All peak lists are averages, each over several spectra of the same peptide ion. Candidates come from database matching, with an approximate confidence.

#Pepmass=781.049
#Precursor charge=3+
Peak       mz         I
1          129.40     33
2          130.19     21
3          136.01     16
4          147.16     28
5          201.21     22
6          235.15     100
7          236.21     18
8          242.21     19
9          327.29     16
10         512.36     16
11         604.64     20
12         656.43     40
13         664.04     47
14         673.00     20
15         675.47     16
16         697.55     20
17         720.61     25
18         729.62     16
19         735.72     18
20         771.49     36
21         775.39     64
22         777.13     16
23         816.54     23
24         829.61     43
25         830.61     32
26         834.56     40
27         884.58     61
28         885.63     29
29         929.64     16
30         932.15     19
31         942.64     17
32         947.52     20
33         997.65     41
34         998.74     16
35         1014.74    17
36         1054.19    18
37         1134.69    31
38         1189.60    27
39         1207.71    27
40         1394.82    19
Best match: HPGSIEAAAIMEHILDGSSFMK, 90%
Monoisotopic mass: 2340.1242 Da | Explained intensity: 74% | Bonds covered: 11 of 21 | Protein match: Phenylalanine/tyrosine ammonia-lyase (PAL1, Q8VXG7) | Residues: 298-319 | Species: Zea mays
Interpreted peaks: 147.16 (y1), 235.15 (b2), 512.36 (y4), 604.64 (b12^2), 656.43 (y6), 664.04 (b13-H2O^2), 673.00 (b13^2), 675.47 (b7-NH3), 720.61 (b14-H2O^2), 729.62 (b14^2), 735.72 (y21^3), 771.49 (y7), 775.39 (prec-H2O^3), 777.13 (b15-H2O^2), 816.54 (b9-H2O or y15-H2O^2), 834.56 (b9), 884.58 (y8), 885.63 (y8 iso1), 929.64 (b10-H2O), 947.52 (b10), 997.65 (y9), 998.74 (y9 iso1), 1054.19 (y20^2), 1134.69 (y10), 1189.60 (b12-H2O), 1207.71 (b12), 1394.82 (y12)

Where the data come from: The material is from Zea mays. Fragmentation type: HCD. Fragment masses are of low resolution, good to about 0.5 m/z.